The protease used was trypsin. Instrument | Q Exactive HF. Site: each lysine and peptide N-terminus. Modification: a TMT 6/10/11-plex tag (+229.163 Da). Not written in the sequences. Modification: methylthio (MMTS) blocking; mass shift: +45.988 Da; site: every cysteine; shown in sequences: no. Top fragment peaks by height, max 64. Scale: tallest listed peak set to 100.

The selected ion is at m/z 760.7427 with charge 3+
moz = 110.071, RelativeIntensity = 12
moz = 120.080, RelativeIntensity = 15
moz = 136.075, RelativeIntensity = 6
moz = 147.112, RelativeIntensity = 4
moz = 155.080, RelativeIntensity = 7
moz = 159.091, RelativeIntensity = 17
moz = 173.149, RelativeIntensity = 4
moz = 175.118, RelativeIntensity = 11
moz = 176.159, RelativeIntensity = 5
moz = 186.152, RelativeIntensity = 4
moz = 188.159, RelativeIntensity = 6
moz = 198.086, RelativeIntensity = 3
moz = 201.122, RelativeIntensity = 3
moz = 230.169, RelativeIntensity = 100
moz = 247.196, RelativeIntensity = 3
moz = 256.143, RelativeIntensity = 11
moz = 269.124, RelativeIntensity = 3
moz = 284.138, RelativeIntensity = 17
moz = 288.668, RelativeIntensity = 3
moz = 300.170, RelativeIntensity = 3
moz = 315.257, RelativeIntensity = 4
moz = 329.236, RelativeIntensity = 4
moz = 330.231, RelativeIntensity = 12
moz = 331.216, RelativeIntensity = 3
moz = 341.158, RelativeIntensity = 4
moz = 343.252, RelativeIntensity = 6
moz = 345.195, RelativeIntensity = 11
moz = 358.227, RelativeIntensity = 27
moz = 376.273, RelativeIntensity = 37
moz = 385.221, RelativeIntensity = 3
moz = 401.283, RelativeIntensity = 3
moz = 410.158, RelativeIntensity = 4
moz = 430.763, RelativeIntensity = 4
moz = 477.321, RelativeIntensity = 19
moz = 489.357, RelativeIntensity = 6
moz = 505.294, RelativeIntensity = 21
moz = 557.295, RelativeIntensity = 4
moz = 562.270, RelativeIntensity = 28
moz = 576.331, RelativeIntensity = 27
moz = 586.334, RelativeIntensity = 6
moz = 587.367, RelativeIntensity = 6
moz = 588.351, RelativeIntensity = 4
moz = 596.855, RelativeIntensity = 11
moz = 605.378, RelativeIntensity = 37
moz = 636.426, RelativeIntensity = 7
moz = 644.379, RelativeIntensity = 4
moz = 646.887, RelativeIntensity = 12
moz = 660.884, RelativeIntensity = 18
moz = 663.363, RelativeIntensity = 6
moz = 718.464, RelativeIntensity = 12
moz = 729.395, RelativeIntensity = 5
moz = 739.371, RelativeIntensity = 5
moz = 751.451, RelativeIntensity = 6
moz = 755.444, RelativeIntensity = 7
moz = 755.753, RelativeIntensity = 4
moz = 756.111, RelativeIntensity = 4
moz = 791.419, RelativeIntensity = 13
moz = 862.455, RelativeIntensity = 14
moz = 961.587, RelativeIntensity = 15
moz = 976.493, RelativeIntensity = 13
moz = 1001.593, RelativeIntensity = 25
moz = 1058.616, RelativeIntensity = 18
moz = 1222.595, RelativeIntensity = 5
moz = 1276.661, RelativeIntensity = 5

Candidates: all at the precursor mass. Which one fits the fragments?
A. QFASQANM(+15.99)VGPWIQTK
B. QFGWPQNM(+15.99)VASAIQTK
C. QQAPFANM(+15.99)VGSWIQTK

It's A: QFASQANM(+15.99)VGPWIQTK.

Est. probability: 0.99
Marked peaks:
mz,ion
120.080,imm. F
155.080,internal GP
159.091,imm. W
230.169,cleaved tag
256.143,internal PW-CO
284.138,internal PW
300.170,internal WI
330.231,a1
341.158,internal GPW
358.227,b1
376.273,y1
477.321,y2
505.294,b2
576.331,b3
587.367,y3-H2O
588.351,y3-NH3
605.378,y3
663.363,b4
718.464,y4
791.419,b5
862.455,b6
976.493,b7
1001.593,y6
1058.616,y7
1222.595,b9